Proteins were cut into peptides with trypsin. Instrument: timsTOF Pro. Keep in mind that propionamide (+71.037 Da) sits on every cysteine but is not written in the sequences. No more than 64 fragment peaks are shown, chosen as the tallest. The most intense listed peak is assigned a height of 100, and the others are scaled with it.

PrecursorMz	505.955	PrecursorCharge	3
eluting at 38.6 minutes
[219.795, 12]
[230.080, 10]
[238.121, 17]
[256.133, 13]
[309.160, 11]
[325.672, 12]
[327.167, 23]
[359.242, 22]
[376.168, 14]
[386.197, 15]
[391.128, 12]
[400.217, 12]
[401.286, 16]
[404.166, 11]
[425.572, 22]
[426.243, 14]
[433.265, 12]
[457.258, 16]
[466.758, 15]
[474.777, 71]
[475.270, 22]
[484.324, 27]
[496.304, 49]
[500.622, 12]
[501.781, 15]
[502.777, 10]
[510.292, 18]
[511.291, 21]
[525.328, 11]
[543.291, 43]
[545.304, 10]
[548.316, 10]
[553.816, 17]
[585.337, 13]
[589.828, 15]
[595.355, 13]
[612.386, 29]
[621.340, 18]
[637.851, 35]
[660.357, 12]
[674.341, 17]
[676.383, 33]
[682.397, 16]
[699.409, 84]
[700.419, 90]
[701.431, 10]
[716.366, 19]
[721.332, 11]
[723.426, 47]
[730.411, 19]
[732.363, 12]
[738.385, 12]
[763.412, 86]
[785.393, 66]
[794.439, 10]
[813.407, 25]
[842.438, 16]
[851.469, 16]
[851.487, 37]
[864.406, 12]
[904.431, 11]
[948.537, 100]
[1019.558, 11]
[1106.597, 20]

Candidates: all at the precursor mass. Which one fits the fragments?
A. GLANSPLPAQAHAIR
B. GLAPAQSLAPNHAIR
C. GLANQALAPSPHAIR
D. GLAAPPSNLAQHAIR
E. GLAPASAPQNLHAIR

Option: E; peptide: GLAPASAPQNLHAIR. Count the b and y ions that match: 3 for A, 5 for B, 3 for C, 5 for D and 12 for E.

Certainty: confident, 99%
Peak assignments:
- 359.242: y3 +AIR
- 496.304: y4 +H
- 723.426: y6 +NL
- 851.487: y7 +Q
- 426.243: y7++
- 948.537: y8 +P
- 474.777: y8++
- 1019.558: y9 +A
- 510.292: y9++
- 1106.597: y10 +S
- 553.816: y10++
- 637.851: y12++ +PA
- 425.572: y12+++
- 501.781: y9-NH3++
- 545.304: y10-NH3++
- 327.167: internal-APAS